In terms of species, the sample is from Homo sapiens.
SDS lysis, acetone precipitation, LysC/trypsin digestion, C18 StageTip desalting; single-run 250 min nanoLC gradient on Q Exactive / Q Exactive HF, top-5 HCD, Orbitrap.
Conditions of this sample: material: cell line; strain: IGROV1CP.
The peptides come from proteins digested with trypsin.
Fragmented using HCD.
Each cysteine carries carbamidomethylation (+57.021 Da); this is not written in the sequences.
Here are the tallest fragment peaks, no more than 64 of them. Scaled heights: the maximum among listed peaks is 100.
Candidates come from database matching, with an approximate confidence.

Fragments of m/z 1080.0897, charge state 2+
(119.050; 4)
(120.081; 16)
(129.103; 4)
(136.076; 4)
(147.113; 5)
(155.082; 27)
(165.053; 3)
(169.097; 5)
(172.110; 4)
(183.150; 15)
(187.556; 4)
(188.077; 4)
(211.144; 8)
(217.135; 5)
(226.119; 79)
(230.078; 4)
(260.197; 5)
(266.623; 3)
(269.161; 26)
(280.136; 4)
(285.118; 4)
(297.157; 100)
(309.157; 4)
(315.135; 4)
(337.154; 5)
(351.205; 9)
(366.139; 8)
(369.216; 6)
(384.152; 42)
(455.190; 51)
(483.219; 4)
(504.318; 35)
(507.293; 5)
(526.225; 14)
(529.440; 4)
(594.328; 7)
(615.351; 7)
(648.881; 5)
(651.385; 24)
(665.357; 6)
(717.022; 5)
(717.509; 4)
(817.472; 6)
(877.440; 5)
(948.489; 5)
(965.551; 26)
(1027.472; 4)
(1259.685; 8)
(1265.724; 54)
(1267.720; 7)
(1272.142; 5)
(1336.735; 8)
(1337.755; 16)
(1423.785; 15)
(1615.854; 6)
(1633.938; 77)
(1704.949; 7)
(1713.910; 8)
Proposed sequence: [Carbamyl]-GEPGAAPLSAPAFSLVFPFLK (almost certain)
Modifications: carbamylation on the N-terminus
Elemental formula: C104H155N23O27
Share of listed intensity explained: 76%
Protein: Stalled ribosome sensor GCN1 (GCN1, Q92616)
Organism: Homo sapiens
Measured neutral mass: 2158.165 Da
Annotated peaks:
120.081	Imm-F
129.103	y1-H2O
147.113	y1
155.082	PG internal
169.097	AP internal
183.150	PL-CO internal
211.144	PL internal
226.119	PGA internal
230.078	b2
260.197	y2
297.157	PGAA internal
366.139	b4-H2O
369.216	APLS internal
384.152	b4
455.190	b5
504.318	y4
507.293	PGAAPL internal
526.225	b6
615.351	PAFSLV internal
651.385	y5
817.472	y15++
965.551	y19++
1265.724	y11
1423.785	y13
1633.938	y15